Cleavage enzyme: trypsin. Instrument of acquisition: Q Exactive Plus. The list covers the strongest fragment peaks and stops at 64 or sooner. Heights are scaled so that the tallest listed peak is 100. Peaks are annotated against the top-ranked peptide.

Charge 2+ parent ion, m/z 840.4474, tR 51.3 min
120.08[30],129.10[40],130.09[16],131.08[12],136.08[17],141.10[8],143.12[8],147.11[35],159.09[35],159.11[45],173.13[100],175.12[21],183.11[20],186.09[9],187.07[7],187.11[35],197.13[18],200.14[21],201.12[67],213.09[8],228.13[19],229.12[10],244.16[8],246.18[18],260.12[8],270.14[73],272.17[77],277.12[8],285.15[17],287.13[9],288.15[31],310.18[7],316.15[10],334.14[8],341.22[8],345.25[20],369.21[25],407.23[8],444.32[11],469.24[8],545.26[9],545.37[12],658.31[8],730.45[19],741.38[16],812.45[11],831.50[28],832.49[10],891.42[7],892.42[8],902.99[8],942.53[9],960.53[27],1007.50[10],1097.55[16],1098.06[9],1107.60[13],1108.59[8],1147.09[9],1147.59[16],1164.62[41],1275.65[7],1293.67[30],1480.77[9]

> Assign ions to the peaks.
y1 +K at 147.11, y2 +V at 246.18, y3 +V at 345.25, y4 +V at 444.32, y5 +T at 545.37, y7 +GQ at 730.45, y8 +T at 831.50, y9 +E at 960.53, y10 +F at 1107.60, y11 +G at 1164.62, y12 +E at 1293.67, b2 +SI at 201.12, b3 +S at 288.15, y1-18 at 129.10, y1-17 at 130.09, y9-18 at 942.53, y11-17 at 1147.59, y12-18 at 1275.65, b2-18 at 183.11, b3-18 at 270.14, b4-18 at 369.21, a2 at 173.13, int. SV-28 at 159.11, int. GQ at 186.09, int. EG at 187.07, int. SV at 187.11, int. VE at 229.12, int. FE at 277.12, int. TGQ at 287.13, int. SVE at 316.15, int. EGF at 334.14, Imm-F at 120.08

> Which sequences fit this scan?
SISVEGFETGQTVVVK (0.99)